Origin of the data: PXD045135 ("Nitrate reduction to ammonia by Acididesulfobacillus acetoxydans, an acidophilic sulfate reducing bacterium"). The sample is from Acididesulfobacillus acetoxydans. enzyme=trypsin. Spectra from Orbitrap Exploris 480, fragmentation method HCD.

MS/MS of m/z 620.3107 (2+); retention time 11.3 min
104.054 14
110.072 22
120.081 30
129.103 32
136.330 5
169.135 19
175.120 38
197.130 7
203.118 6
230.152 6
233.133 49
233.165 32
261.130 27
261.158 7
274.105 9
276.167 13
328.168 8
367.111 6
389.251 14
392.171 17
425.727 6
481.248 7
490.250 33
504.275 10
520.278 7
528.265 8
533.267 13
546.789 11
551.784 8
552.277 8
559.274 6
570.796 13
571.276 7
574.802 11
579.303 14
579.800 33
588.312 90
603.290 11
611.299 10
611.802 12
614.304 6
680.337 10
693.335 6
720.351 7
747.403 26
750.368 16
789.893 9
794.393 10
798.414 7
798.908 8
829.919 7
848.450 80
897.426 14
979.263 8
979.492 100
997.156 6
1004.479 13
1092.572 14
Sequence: M(+15.99)LMTKDDLTR 99%
Formula: C50H90N14O18S2 | Calculated monoisotopic mass: 1238.5999 Da | Explained intensity: 57% | Backbone bonds with an ion: 8 of 9
Matched peaks: 175.120 y(1), 276.167 y(2), 389.251 y(3), 504.275 y(4), 747.403 y(6), 848.450 y(7), 979.492 y(8), 490.250 y(8)++, 1092.572 y(9), 546.789 y(9)++, 261.130 b(2), 392.171 b(3), 481.248 y(8)-H2O++, 197.130 b(2)-CH4SO, 328.168 b(3)-CH4SO, 233.133 a(2), 588.312 parent-CH4SO++, 611.299 parent-H2O++, 611.802 parent-NH3++, 230.152 internal TK, 104.054 immonium M